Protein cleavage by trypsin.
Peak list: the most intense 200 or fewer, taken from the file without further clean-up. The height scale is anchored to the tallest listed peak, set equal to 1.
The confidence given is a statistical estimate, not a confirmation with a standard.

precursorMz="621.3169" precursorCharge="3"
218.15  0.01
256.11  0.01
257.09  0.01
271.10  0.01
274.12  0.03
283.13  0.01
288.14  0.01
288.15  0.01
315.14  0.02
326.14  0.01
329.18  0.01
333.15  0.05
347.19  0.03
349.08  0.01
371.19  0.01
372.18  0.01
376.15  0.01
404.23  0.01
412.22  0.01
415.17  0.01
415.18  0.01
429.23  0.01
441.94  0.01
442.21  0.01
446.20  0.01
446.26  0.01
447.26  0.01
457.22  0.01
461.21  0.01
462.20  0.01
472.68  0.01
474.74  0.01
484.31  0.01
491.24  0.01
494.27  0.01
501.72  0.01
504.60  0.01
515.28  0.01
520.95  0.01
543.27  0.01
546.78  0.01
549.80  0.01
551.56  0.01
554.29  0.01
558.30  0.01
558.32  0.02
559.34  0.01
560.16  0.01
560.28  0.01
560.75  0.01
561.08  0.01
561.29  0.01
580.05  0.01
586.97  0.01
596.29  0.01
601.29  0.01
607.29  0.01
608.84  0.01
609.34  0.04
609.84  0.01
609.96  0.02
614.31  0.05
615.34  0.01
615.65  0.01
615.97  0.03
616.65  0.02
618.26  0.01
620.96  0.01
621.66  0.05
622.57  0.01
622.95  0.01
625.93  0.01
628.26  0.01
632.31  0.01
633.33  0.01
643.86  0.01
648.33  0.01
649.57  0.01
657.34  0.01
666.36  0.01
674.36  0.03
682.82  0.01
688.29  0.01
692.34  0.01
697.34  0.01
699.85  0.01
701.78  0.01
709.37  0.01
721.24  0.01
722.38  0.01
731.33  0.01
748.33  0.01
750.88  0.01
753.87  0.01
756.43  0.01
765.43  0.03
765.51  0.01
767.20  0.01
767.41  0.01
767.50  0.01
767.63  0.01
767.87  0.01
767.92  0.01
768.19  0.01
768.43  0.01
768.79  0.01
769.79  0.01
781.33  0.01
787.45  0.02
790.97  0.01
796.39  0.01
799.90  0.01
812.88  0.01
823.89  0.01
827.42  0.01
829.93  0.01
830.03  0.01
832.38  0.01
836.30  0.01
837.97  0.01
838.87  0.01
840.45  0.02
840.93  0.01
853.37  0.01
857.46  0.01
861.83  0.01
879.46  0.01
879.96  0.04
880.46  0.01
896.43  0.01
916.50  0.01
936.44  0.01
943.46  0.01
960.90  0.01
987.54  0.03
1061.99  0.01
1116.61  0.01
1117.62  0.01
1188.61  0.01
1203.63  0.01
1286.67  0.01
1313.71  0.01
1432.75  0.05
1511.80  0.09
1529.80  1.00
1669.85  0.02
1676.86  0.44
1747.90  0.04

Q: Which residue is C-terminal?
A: The residue is lysine (K).

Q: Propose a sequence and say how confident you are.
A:
- NAFPTDTKAELDLVEAK | 99%

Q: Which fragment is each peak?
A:
- y14, 1529.80
- y15, 1676.86
- y14-18, 1511.80
- b3, 333.15
- y13, 1432.75
- y16, 1747.90
- y3, 347.19
- y6, 674.36
- y9, 987.54
- y7, 787.45
- y10^2+, 558.32
- PTDT internal, 415.18
- y12^2+, 666.36
- y8, 916.50
- y10-17^2+, 549.80
- PTDTK internal, 543.27
- y3-18, 329.18
- y9^2+, 494.27
- y2, 218.15
- precursor-17^3+, 615.65
- y6-17, 657.34
- b13-18^2+, 699.85
- y5, 559.34
- y15-18^2+, 829.93
- y4-17, 429.23
- y11^2+, 608.84
- y12-18, 1313.71
- b6-18, 628.26
- y4, 446.26
- b11, 1188.61

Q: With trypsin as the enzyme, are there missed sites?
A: Uncut after K8; total 1.